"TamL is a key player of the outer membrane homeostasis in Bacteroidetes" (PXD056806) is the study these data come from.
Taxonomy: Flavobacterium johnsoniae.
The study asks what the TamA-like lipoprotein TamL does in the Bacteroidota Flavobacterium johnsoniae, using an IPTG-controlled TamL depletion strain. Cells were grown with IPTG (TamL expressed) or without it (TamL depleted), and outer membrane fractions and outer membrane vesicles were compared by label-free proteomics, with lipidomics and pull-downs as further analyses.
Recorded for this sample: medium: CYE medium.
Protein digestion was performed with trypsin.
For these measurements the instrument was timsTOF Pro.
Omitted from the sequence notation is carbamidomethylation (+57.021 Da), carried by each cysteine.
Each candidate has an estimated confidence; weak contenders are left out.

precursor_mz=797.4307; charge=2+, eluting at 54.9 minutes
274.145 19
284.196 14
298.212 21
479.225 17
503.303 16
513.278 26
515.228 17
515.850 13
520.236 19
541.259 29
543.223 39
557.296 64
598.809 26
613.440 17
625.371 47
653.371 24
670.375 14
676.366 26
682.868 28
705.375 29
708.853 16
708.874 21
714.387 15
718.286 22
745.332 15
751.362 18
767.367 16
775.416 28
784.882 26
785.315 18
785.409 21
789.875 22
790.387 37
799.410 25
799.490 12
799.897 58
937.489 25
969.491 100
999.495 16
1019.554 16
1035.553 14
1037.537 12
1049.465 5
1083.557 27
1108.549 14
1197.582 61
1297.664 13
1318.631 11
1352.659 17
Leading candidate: ALIVNNPSDLPEPSK, very strong
Calculated mass: 1592.8410 Da; Precursor mass error: +3.7 ppm; Bond coverage: 7 of 14; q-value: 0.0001; From protein: Elongation factor 4 (lepA, A5FLU8); Position in protein: 382-396; Measured neutral mass: 1592.847 Da; Stretches of unproven order: A1-L2, P7-S8, P11-K15
Matched peaks: b3 at 298.212, y5 at 557.296, b6 at 625.371, y6 at 670.375, y13^2 at 705.375, y7 at 785.409, y9 at 969.491, b10-18 at 1019.554, y11 at 1197.582